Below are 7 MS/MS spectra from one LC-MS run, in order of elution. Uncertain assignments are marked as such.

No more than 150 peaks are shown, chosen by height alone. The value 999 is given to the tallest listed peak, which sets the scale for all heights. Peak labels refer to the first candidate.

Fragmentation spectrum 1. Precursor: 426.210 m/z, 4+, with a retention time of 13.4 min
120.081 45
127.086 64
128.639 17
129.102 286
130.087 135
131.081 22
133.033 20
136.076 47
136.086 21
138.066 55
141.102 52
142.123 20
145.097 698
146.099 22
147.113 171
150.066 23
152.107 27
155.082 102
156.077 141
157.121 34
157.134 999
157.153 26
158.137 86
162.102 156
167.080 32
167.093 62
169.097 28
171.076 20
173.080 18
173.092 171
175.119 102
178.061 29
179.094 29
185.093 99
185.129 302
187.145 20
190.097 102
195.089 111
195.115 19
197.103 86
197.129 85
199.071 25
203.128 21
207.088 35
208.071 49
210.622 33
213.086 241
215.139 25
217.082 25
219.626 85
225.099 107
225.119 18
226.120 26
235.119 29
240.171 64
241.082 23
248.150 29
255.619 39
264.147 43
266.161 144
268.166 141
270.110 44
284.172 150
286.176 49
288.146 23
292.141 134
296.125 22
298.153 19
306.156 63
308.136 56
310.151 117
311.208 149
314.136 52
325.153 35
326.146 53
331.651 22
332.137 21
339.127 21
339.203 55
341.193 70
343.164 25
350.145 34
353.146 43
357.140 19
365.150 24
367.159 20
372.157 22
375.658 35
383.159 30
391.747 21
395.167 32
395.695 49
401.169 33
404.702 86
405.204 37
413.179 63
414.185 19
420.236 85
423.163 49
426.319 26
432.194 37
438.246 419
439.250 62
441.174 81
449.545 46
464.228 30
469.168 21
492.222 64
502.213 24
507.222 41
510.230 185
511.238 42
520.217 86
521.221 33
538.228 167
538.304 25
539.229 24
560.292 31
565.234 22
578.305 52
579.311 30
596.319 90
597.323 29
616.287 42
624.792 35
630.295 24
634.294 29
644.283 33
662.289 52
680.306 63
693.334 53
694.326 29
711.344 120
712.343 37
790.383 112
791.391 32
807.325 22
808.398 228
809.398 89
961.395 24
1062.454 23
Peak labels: 157.134 = a(2); 438.246 = y(4); 185.129 = b(2); 129.102 = y(1)-H2O; 808.398 = y(8); 147.113 = y(1); 538.228 = PDTSH internal; 284.172 = y(2); 266.161 = y(2)-H2O; 268.166 = b(3)-H2O; 130.087 = y(1)-NH3; 292.141 = PGH internal; 711.344 = y(7); 790.383 = y(8)-H2O; 596.319 = y(6); 809.398 = y(8) M+1; 158.137 = a(2) M+1; 404.702 = y(8)++; 420.236 = y(4)-H2O; 219.626 = y(4)++; 441.174 = DTSH internal; 341.193 = y(3); 439.250 = y(4) M+1; 308.136 = TSH-H2O internal; 339.203 = b(4)-H2O; 326.146 = TSH internal; 693.334 = y(7)-H2O; 578.305 = y(6)-H2O; 314.136 = PDT internal; 286.176 = b(3); 395.695 = y(8)-H2O++; 270.110 = PN(deam)G internal; 405.204 = y(8)++ M+1; 712.343 = y(7) M+1; 624.792 = y(12)++; 350.145 = HPN(deam) internal; 401.169 = PDTS internal; 791.391 = y(8)-H2O M+1; 464.228 = y(9)-H2O++; 579.311 = y(6)-H2O M+1; 597.323 = y(6) M+1; 539.229 = PDTSH internal M+1; 296.125 = PDT-H2O internal
Top hit: ALTAPDTSHPN(deam)GTPGHK [99%]
PTMs: deamidation on N11
Chemical formula: C72H112N22O26
Measured neutral mass: 1700.811 Da

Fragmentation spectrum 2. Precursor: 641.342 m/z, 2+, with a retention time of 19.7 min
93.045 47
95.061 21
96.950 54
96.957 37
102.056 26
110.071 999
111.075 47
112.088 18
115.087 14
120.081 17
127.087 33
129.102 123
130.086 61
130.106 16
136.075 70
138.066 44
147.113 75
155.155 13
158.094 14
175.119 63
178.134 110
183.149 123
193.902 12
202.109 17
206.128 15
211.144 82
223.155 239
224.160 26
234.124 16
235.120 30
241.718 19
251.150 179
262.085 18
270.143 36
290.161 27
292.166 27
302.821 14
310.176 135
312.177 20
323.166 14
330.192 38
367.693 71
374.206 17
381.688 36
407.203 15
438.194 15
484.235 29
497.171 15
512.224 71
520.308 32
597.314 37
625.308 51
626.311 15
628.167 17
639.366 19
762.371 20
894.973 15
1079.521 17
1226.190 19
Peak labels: 110.071 = immonium H; 223.155 = a(2); 251.150 = b(2); 310.176 = y(2); 129.102 = y(1)-H2O; 183.149 = PI-CO internal; 211.144 = PI internal; 147.113 = y(1); 512.224 = b(4); 136.075 = immonium Y; 130.086 = y(1)-NH3; 625.308 = b(5); 111.075 = immonium H M+1; 597.314 = a(5); 381.688 = b(6)++; 520.308 = y(4); 235.120 = HP internal; 484.235 = a(4); 292.166 = y(2)-H2O; 224.160 = a(2) M+1; 762.371 = b(6); 262.085 = SC(pam) internal; 374.206 = PIY internal; 130.106 = y(1)-H2O M+1; 626.311 = b(5) M+1
Top hit: HLSC(pam)LHPIYK [75%]
Measured neutral mass: 1280.669 Da

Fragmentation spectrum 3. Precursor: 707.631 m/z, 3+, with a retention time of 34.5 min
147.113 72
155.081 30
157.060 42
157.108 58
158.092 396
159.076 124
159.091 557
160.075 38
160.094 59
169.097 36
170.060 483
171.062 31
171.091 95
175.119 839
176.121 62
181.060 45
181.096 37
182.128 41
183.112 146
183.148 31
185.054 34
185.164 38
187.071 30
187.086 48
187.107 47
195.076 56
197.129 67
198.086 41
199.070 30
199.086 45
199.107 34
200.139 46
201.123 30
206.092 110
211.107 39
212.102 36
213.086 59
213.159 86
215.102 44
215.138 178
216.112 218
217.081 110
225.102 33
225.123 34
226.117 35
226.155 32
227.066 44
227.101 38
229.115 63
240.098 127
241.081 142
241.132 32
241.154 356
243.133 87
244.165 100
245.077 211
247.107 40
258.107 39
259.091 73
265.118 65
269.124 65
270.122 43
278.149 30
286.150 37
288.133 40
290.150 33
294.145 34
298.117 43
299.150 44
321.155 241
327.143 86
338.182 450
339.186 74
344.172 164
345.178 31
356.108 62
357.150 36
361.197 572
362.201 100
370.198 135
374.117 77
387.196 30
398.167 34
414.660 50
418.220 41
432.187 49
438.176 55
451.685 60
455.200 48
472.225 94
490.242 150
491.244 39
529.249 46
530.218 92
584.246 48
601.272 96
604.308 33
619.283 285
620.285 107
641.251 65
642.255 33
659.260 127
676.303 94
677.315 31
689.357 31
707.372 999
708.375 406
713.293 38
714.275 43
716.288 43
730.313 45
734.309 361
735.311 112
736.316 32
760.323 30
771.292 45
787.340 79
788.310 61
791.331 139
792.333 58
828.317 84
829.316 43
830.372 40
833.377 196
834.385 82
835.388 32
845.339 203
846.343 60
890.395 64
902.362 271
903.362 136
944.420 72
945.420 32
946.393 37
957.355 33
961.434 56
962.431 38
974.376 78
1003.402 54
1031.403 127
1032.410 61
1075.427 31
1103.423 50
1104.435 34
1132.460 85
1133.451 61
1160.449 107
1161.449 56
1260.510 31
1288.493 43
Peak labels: 175.119 = y(1); 361.197 = y(2); 159.091 = immonium W; 158.092 = y(1)-NH3; 734.309 = y(5); 619.283 = y(4); 902.362 = b(6); 245.077 = DE internal; 833.377 = y(6); 344.172 = y(2)-NH3; 490.242 = y(3); 241.081 = EE-H2O internal; 903.362 = b(6) M+1; 240.098 = EQ-H2O internal; 1031.403 = b(7); 735.311 = y(5) M+1; 217.081 = DE-CO internal; 1160.449 = b(8); 620.285 = y(4) M+1; 362.201 = y(2) M+1; 601.272 = b(4); 472.225 = b(3); 834.385 = y(6) M+1; 374.117 = DEE internal; 259.091 = EE internal; 176.121 = y(1) M+1; 356.108 = DEE-H2O internal; 1032.410 = b(7) M+1; 451.685 = b(6)++; 160.094 = immonium W M+1; 157.108 = y(1)-H2O; 1161.449 = b(8) M+1; 961.434 = y(7); 455.200 = b(3)-NH3; 584.246 = b(4)-NH3; 187.107 = VD-CO internal; 730.313 = b(5); 215.102 = VD internal; 227.066 = DE-H2O internal; 298.117 = b(2)-H2O; 288.133 = a(2); 258.107 = EQ internal; 491.244 = y(3) M+1; 713.293 = b(5)-NH3; 962.431 = y(7) M+1; 286.150 = ER internal; 357.150 = b(5)-NH3++; 736.316 = y(5) M+2; 835.388 = y(6) M+2; 345.178 = y(2)-NH3 M+1
Top hit: WEREED(cam)EEQVDEEWR [35%] / WEREEDE(cam)EQVDEEWR [25%] / WEREE(cam)DEEQVDEEWR [5%]
The peaks do not settle the modification site.
Measured neutral mass: 2119.871 Da

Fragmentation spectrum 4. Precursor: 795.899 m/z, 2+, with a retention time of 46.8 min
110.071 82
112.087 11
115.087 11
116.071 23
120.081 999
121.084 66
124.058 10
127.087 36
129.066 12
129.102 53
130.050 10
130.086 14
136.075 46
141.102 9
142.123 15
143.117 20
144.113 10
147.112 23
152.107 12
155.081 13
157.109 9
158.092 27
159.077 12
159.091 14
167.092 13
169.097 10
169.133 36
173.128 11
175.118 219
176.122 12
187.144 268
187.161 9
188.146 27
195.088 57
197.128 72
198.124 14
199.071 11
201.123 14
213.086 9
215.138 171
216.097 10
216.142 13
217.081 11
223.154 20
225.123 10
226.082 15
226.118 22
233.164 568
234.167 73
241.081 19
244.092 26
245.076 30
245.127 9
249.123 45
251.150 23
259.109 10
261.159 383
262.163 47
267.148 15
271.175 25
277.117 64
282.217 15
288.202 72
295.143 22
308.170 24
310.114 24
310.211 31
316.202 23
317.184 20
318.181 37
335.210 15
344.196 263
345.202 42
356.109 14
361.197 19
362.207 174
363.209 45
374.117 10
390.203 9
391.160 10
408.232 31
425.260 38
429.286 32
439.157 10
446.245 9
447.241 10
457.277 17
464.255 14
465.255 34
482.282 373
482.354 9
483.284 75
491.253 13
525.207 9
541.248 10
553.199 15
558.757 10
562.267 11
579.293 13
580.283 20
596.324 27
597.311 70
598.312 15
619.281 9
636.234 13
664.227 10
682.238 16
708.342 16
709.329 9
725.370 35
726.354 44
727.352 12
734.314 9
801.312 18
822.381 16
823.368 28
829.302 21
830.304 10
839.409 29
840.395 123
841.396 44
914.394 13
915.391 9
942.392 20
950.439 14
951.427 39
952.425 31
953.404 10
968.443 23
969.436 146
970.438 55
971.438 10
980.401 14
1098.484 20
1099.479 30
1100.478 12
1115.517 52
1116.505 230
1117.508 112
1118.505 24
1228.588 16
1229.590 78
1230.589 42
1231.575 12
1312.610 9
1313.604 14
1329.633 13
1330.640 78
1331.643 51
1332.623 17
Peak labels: 120.081 = immonium F; 233.164 = a(2); 261.159 = b(2); 482.282 = y(4); 187.144 = LT-CO internal; 344.196 = b(3)-H2O; 1116.505 = y(9); 175.118 = y(1); 362.207 = b(3); 215.138 = LT internal; 969.436 = y(8); 840.395 = y(7); 1117.508 = y(9) M+1; 110.071 = immonium H; 1229.590 = y(10); 1330.640 = y(11); 483.284 = y(4) M+1; 234.167 = a(2) M+1; 288.202 = y(2); 197.128 = LT-H2O internal; 597.311 = y(5); 121.084 = immonium F M+1; 277.117 = FE internal; 195.088 = GH internal; 970.438 = y(8) M+1; 1331.643 = y(11) M+1; 262.163 = b(2) M+1; 249.123 = FE-CO internal; 363.209 = b(3) M+1; 726.354 = y(6); 841.396 = y(7) M+1; 1230.589 = y(10) M+1; 345.202 = b(3)-H2O M+1; 951.427 = y(8)-H2O; 425.260 = y(3); 465.255 = y(4)-NH3; 952.425 = y(8)-H2O M+1; 408.232 = y(3)-NH3; 1099.479 = y(9)-NH3; 245.076 = EN(deam) internal; 823.368 = y(7)-NH3; 158.092 = y(1)-NH3; 188.146 = LT-CO internal M+1; 244.092 = EN internal; 271.175 = y(2)-NH3; 1118.505 = y(9) M+2; 310.114 = N(deam)GH internal; 308.170 = GHI internal; 251.150 = HI internal; 223.154 = HI-CO internal; 580.283 = y(5)-NH3; 1098.484 = y(9)-H2O; 457.277 = b(4)-H2O; 822.381 = y(7)-H2O; 708.342 = y(6)-H2O; 598.312 = y(5) M+1; 226.082 = EN-H2O internal; 1313.604 = y(11)-NH3; 216.142 = LT internal M+1; 167.092 = GH-CO internal; 1100.478 = y(9)-NH3 M+1; 727.352 = y(6) M+1; 176.122 = y(1) M+1; 112.087 = immonium R-NH3; 217.081 = EN(deam)-CO internal; 391.160 = FEN internal; 216.097 = EN-CO internal; 439.157 = EN(deam)GH internal; 558.757 = y(9)++; 259.109 = FE-H2O internal; 971.438 = y(8) M+2; 157.109 = y(1)-H2O; 709.329 = y(6)-NH3; 390.203 = LFE internal
Top hit: FLTLFENEN(deam)GHIR [99%]
PTMs: deamidation on N9
Chemical formula: C72H107N19O22
Measured neutral mass: 1589.783 Da

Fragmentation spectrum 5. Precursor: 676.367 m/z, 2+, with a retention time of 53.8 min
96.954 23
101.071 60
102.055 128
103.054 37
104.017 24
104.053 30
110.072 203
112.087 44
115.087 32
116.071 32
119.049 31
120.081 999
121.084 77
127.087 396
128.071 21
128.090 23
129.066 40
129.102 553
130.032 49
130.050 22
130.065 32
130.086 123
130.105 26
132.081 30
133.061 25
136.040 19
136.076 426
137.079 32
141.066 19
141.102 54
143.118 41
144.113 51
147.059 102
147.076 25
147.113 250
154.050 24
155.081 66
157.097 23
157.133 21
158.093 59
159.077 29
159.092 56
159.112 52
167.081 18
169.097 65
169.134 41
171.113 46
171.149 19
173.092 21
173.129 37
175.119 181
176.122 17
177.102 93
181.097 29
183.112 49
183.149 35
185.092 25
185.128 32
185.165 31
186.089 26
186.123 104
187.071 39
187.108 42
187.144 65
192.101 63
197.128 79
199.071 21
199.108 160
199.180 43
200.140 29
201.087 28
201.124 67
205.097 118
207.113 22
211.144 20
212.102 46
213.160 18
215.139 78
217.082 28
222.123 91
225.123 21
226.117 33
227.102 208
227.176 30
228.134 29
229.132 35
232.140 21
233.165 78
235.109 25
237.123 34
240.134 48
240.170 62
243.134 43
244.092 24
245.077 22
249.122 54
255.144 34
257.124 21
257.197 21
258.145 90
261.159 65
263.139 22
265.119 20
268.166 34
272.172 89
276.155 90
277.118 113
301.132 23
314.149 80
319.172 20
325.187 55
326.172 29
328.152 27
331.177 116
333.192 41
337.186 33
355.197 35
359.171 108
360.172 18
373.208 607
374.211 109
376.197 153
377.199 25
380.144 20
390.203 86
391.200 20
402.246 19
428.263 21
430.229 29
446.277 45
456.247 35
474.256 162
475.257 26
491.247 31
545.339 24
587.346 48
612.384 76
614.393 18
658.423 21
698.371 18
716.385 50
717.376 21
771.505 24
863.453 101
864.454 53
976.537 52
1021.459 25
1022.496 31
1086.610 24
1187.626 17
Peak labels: -
Top hit: no reliable match
Measured neutral mass: 1350.719 Da

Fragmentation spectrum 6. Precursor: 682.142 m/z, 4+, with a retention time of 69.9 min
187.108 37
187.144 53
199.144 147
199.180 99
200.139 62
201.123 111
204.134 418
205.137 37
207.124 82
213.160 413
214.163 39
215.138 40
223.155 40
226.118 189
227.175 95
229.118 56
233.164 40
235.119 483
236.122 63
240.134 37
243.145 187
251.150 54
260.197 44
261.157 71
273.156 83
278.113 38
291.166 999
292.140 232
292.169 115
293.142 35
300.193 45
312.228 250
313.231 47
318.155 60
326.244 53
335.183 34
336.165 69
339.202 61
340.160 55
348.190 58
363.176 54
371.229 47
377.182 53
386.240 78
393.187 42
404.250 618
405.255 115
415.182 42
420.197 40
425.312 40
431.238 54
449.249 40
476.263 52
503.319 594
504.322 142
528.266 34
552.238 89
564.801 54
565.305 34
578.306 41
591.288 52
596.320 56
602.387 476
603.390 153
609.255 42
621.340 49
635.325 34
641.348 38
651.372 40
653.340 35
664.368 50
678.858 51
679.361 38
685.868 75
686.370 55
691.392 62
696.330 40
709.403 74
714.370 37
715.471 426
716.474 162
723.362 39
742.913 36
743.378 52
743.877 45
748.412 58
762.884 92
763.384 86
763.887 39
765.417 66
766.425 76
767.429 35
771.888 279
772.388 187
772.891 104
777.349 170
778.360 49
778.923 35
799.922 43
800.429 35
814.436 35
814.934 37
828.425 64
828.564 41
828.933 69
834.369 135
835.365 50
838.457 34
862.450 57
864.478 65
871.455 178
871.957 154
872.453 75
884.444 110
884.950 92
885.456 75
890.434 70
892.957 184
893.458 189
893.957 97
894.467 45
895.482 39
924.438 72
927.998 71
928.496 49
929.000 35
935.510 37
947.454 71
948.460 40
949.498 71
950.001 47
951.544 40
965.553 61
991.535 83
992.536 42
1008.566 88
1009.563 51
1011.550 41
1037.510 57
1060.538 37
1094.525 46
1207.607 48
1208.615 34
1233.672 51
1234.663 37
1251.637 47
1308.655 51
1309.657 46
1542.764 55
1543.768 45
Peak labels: 291.166 = y(3); 404.250 = y(4); 503.319 = y(5); 235.119 = PH internal; 602.387 = y(6); 715.471 = y(7); 204.134 = y(2); 213.160 = LV internal; 312.228 = LVV internal; 226.118 = PQ internal; 893.458 = b(15)++ M+1; 892.957 = b(15)++; 716.474 = y(7) M+1; 603.390 = y(6) M+1; 199.144 = VV internal; 504.322 = y(5) M+1; 405.255 = y(4) M+1; 292.169 = y(3) M+1; 201.123 = LS internal; 884.444 = b(15)-NH3++; 199.180 = LI-CO internal; 893.957 = b(15)++ M+2; 227.175 = LI internal; 884.950 = b(15)-NH3++ M+1; 1008.566 = b(8); 991.535 = b(8)-NH3; 273.156 = y(3)-H2O; 207.124 = PH-CO internal; 386.240 = y(4)-H2O; 685.868 = b(11)++; 885.456 = b(15)-NH3++ M+2; 709.403 = PHTIFL internal; 949.498 = b(16)++; 336.165 = PHT internal; 236.122 = PH internal M+1; 339.202 = LPQ internal; 318.155 = b(5)++; 748.412 = b(6); 229.118 = ID internal; 596.320 = PHTIF internal; 686.370 = b(11)++ M+1; 251.150 = HI internal; 363.176 = PQH internal; 187.144 = TI-CO internal; 326.244 = ILV internal; 476.263 = LPQH internal; 591.288 = PQHID internal; 1233.672 = b(10); 1009.563 = b(8) M+1; 313.231 = LVV internal M+1; 950.001 = b(16)++ M+1; 894.467 = b(15)++ M+3; 300.193 = VLS internal; 799.922 = b(13)++; 415.182 = IDAD internal; 992.536 = b(8)-NH3 M+1; 828.564 = y(8); 215.138 = TI internal; 425.312 = ILVV internal; 223.155 = HI-CO internal; 449.249 = PHTI internal; 214.163 = LV internal M+1; 895.482 = b(7); 187.108 = y(2)-NH3; 205.137 = y(2) M+1; 800.429 = b(13)++ M+1; 635.325 = b(5)
Top hit: AK(succ)PHTIFLPQHIDADLILVVLSGK [65%]
Measured neutral mass: 2724.539 Da

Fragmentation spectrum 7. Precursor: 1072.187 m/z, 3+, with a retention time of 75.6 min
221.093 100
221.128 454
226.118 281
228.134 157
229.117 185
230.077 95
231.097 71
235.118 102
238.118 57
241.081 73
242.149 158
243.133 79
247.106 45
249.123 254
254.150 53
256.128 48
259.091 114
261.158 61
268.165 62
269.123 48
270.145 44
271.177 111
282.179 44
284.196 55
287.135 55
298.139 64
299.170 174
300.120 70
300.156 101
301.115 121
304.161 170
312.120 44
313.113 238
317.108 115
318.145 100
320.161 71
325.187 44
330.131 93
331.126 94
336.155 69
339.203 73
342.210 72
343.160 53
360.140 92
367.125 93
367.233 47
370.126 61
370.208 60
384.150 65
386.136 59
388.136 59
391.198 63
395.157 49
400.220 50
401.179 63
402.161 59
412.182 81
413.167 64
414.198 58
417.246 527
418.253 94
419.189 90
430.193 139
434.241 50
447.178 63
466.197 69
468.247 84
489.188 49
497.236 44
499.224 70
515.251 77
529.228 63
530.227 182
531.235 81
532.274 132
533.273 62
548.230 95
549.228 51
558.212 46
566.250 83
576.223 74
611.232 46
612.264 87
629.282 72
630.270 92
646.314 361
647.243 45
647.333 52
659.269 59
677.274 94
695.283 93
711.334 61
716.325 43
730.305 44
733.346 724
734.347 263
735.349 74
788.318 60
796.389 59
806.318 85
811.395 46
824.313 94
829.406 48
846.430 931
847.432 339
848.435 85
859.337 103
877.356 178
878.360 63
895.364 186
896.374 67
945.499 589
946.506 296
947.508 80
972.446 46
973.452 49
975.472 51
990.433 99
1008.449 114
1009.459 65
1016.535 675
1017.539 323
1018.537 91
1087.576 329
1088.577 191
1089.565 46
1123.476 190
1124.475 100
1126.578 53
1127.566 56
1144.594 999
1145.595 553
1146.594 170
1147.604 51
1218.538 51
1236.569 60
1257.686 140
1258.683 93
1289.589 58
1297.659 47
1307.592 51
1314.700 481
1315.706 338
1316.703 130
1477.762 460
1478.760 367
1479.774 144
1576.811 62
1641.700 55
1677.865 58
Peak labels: 1144.594 = y(11); 846.430 = y(7); 733.346 = y(6); 1016.535 = y(9); 945.499 = y(8); 1145.595 = y(11) M+1; 417.246 = y(3); 1314.700 = y(13); 1477.762 = y(14); 221.128 = a(2); 1478.760 = y(14) M+1; 646.314 = y(5); 847.432 = y(7) M+1; 1315.706 = y(13) M+1; 1087.576 = y(10); 1017.539 = y(9) M+1; 946.506 = y(8) M+1; 734.347 = y(6) M+1; 249.123 = b(2); 313.113 = NDT-H2O internal; 1088.577 = y(10) M+1; 1123.476 = b(10); 895.364 = b(8); 229.117 = ID internal; 877.356 = b(8)-H2O; 299.170 = LAN internal; 1146.594 = y(11) M+2; 304.161 = y(2); 242.149 = LGA internal; 228.134 = GLG internal; 1479.774 = y(14) M+2; 1257.686 = y(12); 430.193 = NDTV internal; 532.274 = y(4); 1316.703 = y(13) M+2; 301.115 = AND internal; 317.108 = SND internal; 1008.449 = b(9); 259.091 = EE internal; 300.156 = AID internal; 1124.475 = b(10) M+1; 221.093 = YG internal; 318.145 = b(3)-H2O; 990.433 = b(9)-H2O; 230.077 = ND internal; 548.230 = b(5)-H2O; 418.253 = y(3) M+1; 677.274 = b(6)-H2O; 331.126 = NDT internal; 330.131 = EEA internal; 695.283 = b(6); 1258.683 = y(12) M+1; 360.140 = TEE internal; 1018.537 = y(9) M+2; 419.189 = b(4)-H2O; 848.435 = y(7) M+2; 806.318 = b(7)-H2O; 566.250 = b(5); 947.508 = y(8) M+2; 243.133 = LE internal; 735.349 = y(6) M+2; 241.081 = EE-H2O internal; 629.282 = y(5)-NH3; 320.161 = VYG internal; 231.097 = TE internal; 336.155 = b(3); 896.374 = b(8) M+1; 1009.459 = b(9) M+1; 391.198 = YGLG internal; 878.360 = b(8)-H2O M+1; 533.273 = y(4) M+1; 370.126 = EEE-H2O internal; 1236.569 = b(11); 402.161 = ANDT internal; 388.136 = EEE internal; 1289.589 = b(12)-H2O; 1677.865 = y(16); 414.198 = DLAN internal; 1127.566 = y(11)-NH3; 284.196 = AVI internal; 287.135 = y(2)-NH3; 1126.578 = y(11)-H2O; 343.160 = NDL internal; 1147.604 = y(11) M+3; 549.228 = b(5)-H2O M+1; 1307.592 = b(12); 400.220 = y(3)-NH3; 829.406 = y(7)-NH3; 312.120 = EEA-H2O internal; 716.325 = y(6)-NH3
Top hit: TFSTEEEAIDLANDTVYGLGAAVISNDLER via the M+1 peak [98%]
PTMs: none
Chemical formula: C138H217N35O53
Measured neutral mass: 3213.539 Da (M+1 peak)

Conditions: Proteolysis: trypsin. The data were collected using HCD fragmentation.